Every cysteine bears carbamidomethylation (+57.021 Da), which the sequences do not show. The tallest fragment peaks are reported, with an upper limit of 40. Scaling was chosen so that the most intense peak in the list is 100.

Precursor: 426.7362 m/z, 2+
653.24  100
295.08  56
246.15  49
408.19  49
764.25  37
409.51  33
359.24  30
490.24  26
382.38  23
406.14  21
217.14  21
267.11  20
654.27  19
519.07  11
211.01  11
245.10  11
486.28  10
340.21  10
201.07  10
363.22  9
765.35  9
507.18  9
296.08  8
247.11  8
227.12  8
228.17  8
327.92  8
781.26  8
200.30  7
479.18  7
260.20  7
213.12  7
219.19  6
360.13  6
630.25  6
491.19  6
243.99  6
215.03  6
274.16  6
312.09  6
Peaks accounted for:
mz,ion
246.15,y2 +VK
359.24,y3 +L
490.24,y4 +M
653.24,y5 +Y
781.26,y6 +Q
363.22,b3 +AQY
360.13,y3 iso1
491.19,y4 iso1
654.27,y5 iso1
Assignment: AQYMLVK 98%
PTMs: none
Theoretical neutral mass: 851.4575 Da
Error: +0.4 ppm
Share of listed intensity explained: 36%
Bonds covered: 5 of 6
Protein: ATP-dependent DNA helicase PcrA (pcrA, O34580)
Species: Bacillus subtilis
Precursor neutral mass: 851.458 Da
Order not shown by the fragments: V6-K7

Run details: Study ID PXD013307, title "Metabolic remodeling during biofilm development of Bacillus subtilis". Organism: Bacillus subtilis subsp. subtilis NCIB 3610 = ATCC 6051 = DSM 10. Experimental condition: strain: NCIB 3610; material: pellicle biofilm cells; time: 28 h. Digestion: trypsin. Dissociation method: HCD. Expect fragment mass errors of up to 0.5 m/z.